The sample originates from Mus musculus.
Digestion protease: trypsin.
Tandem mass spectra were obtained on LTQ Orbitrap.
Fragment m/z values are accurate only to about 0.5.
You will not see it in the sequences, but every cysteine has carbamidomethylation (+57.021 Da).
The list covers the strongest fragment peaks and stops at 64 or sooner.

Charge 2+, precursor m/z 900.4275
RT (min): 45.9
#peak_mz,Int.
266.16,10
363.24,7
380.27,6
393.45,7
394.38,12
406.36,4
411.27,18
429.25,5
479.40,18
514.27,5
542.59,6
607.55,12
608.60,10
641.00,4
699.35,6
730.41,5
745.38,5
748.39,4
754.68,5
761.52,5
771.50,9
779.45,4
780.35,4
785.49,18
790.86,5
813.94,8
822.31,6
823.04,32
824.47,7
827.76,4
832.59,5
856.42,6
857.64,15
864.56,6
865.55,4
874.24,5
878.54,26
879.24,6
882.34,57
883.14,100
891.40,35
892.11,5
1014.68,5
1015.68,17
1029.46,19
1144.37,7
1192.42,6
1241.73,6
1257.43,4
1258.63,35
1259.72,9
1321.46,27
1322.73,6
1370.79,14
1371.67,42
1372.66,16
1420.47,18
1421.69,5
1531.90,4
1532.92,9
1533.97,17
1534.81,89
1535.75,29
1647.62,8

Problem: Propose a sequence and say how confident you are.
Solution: HQYINEDEYEVNLK[Label:13C(6)]
Estimated probability: 99%
Could also be: -

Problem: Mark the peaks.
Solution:
y3	380.27
y4	479.40
y6	771.50
y8	1015.68
y10	1258.63
y11	1371.67
y12	1534.81
b3	429.25
b6	785.49
b8	1029.46
b9	1192.42
b10	1321.46
b11	1420.47
b13	1647.62
y3-17	363.24
y10-17	1241.73
y13-18(2+)	823.04
b3-18	411.27
b7-18	882.34
a4	514.27
b2 or y2	266.16
parent-18(2+)	891.40
y10 isotope	1259.72
y11 isotope	1372.66
y12 isotope	1535.75